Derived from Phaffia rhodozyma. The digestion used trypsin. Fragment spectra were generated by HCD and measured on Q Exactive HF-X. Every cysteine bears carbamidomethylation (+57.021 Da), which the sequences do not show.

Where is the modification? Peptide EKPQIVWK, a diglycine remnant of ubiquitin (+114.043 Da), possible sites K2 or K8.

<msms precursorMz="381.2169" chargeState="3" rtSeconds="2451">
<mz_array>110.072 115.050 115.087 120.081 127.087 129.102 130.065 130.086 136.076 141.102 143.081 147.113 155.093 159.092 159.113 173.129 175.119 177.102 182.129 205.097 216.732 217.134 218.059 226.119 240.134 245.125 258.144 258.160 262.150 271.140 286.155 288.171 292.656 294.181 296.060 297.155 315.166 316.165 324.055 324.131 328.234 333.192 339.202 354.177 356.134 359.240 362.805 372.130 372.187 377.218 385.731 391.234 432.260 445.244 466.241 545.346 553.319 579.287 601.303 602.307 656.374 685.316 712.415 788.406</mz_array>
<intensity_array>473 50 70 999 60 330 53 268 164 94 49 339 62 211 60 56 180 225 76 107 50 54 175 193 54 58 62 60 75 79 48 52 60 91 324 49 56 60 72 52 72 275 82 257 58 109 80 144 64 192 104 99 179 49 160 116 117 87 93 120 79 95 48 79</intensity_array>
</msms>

K2 bears the modification, and the peptide is EK[GG]PQIVWK. Modification at K2 explains y1 at 147.113, y2 at 333.192 and y3 at 432.260; modification at K8 does not.

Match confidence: confident, 99%
Fragment matches: 129.102 y1-18 | 130.086 y1-17 | 147.113 y1 | 159.092 Imm-W | 226.119 b3-18^2 | 316.165 y2-17 | 333.192 y2 | 339.202 internal PQI | 354.177 b2-18 | 372.187 b2 | 377.218 y6-17^2 | 385.731 y6^2 | 432.260 y3 | 545.346 y4 | 579.287 b4-18 | 656.374 y5-17